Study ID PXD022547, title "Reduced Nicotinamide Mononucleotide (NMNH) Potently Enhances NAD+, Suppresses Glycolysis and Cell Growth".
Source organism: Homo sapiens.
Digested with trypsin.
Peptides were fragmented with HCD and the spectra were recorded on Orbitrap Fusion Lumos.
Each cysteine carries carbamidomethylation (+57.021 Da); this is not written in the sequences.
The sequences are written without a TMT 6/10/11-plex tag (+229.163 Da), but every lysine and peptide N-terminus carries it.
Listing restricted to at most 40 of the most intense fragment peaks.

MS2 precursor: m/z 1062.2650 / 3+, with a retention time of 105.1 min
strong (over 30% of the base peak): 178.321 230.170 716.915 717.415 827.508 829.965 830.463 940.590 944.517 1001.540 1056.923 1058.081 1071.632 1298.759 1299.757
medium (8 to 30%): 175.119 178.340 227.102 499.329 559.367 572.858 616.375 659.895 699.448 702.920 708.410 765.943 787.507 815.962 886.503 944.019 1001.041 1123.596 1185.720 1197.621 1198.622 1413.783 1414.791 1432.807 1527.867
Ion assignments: y1 +R = 175.119, y6 = 699.448, y7 +Q = 827.508, y8 +I = 940.590, y9 +M = 1071.632, y11 +NL = 1298.759, y12 +D = 1413.783, b3 +AEK = 787.507, b5^2 +PL = 499.329, b6^2 +F = 572.858, b7^2 +S = 616.375, b8^2 +S = 659.895, b9 +N = 1432.807, b9^2 = 716.915, b11^2 +PE = 829.965, b12^2 +L = 886.503, b13^2 +D = 944.019, b14^2 +N = 1001.041, b9-H2O = 1414.791, b9-NH3^2 = 708.410, internal PE = 227.102, intact tag = 230.170, b9^2 M+1 = 717.415, b11^2 M+1 = 830.463, b14^2 M+1 = 1001.540, y11 M+1 = 1299.757
Matches:
1. AEKPLFSSNPELDNLMIQAIQVLR	99%
Theoretical neutral mass: 3183.7732 Da; Error: +0.0 ppm; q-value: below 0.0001